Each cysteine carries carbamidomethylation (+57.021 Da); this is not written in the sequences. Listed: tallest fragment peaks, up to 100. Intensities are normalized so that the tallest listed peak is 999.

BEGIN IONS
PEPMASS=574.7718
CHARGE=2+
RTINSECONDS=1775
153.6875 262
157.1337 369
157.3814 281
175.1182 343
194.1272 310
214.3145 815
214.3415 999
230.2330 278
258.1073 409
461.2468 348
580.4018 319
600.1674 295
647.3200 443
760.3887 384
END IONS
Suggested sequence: ADAMLADAQSR - almost certain
Modified residues: none | Elemental formula: C45H77N15O18S | Monoisotopic mass: 1147.5292 Da | Precursor error: -0.1 ppm | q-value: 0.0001 | Protein: Cell wall synthesis protein Wag31 (wag31, P9WMU1) | Position in protein: 158-168 | Measured neutral mass: 1147.529 Da | Stretches of unproven order: A1-A3, A6-D7, A8-S10
Annotated peaks:
* 647.3200 = y6
* 258.1073 = b3
* 760.3887 = y7
* 461.2468 = y4
* 175.1182 = y1

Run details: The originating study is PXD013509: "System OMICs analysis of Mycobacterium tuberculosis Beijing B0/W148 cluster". The sample is from Mycobacterium tuberculosis. Sample conditions: material: cells; medium: Middlebrook 7H9 with OADC; extract: whole-cell lysate, in-gel trypsin digest. Digested with trypsin. The instrument in this experiment was Q Exactive.